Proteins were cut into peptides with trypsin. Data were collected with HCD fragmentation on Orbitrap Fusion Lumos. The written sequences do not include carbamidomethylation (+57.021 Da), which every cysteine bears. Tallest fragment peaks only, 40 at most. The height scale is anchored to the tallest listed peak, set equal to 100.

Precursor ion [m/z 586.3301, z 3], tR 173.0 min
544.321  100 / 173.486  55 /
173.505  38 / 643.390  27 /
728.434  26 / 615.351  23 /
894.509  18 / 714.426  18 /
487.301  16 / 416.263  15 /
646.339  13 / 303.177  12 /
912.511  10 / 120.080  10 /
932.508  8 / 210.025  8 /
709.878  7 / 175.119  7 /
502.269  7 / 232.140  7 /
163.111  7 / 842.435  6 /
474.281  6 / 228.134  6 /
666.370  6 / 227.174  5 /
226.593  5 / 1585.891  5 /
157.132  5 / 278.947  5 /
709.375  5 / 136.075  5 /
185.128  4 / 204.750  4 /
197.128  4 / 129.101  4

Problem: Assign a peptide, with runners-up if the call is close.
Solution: IPSGLFIPSMAVGAIAGR (very strong)

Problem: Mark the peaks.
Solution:
y6+: 544.32
y7+: 643.39
b7+: 728.43
b6+: 615.35
b9-H2O+: 894.51
y8+: 714.43
y5+: 487.30
y4+: 416.26
y3+: 303.18
b9+: 912.51
Imm-F: 120.08
y10+: 932.51
y1+: 175.12
int(PSGLF): 502.27
y2+: 232.14
int(AVG): 228.13
int(AI-CO): 157.13
int(AI): 185.13

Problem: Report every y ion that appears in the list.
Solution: y1, y2, y3, y4, y5, y6, y7, y8 and y10.